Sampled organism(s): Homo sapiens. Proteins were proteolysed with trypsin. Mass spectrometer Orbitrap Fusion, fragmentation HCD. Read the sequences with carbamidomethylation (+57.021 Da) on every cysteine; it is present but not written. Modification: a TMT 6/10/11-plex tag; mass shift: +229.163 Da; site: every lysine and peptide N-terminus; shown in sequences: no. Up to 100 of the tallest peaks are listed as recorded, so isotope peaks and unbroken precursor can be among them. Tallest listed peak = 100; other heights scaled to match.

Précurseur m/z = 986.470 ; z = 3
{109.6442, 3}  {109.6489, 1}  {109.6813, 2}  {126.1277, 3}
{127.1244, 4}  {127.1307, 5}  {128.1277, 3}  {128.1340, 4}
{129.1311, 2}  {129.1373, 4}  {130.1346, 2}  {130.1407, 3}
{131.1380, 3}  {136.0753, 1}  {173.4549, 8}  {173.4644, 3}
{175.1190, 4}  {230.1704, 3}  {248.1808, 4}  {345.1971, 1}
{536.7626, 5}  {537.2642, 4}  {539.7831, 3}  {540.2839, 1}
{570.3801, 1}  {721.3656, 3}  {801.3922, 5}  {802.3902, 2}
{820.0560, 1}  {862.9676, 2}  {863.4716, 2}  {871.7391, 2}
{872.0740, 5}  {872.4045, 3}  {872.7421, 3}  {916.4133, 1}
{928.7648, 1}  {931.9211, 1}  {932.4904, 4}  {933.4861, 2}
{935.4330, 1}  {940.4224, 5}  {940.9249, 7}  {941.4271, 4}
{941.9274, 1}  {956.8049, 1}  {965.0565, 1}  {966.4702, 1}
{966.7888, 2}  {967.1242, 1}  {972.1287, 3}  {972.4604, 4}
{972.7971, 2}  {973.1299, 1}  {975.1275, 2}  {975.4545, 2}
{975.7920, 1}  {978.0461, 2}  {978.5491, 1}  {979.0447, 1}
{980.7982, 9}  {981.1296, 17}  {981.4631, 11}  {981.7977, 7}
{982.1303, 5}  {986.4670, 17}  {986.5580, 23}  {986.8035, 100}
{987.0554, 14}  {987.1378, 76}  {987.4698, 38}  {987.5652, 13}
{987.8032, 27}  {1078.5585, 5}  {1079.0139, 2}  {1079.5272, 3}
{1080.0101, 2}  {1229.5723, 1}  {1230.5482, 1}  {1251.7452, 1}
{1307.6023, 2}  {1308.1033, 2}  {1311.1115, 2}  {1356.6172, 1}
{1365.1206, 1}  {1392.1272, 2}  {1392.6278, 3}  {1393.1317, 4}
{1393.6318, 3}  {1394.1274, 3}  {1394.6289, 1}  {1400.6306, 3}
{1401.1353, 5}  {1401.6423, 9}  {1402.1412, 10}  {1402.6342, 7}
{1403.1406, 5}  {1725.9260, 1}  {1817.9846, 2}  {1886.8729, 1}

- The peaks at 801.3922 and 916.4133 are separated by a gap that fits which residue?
  With a residue mass of 115.0269, aspartate (D) matches the gap of 115.0211.

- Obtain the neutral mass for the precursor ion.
  In daltons, 2956.388, from (m/z − 1.00728) × 3.

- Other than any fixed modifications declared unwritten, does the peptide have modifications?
  None to report.

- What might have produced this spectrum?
  DKCTDFLCSNADRDQATYYR - firm, 99%

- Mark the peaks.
  981.1296 = prec-NH3+++ isotope, 986.4670 = prec+++, 981.4631 = prec-NH3+++ 2nd isotope, 980.7982 = prec-NH3+++, 940.9249 = y15++ isotope, 981.7977 = prec-NH3+++ 3rd isotope, 1078.5585 = b5, 536.7626 = y8++, 127.1307 = reporter ion, 940.4224 = y15++, 801.3922 = y6, 128.1340 = reporter ion, 127.1244 = reporter ion, 941.4271 = y15++ 2nd isotope, 537.2642 = y8++ isotope, 175.1190 = y1, 129.1373 = reporter ion, 539.7831 = b5++, 230.1704 = whole tag, 128.1277 = reporter ion, 126.1277 = reporter ion, 131.1380 = reporter ion, 130.1407 = reporter ion, 802.3902 = y6 isotope, 129.1311 = reporter ion, 130.1346 = reporter ion, 871.7391 = y19+++, 1079.0139 = b14++, 540.2839 = b5++ isotope, 345.1971 = b1, 941.9274 = y15++ 3rd isotope, 136.0753 = immonium Y, 916.4133 = y7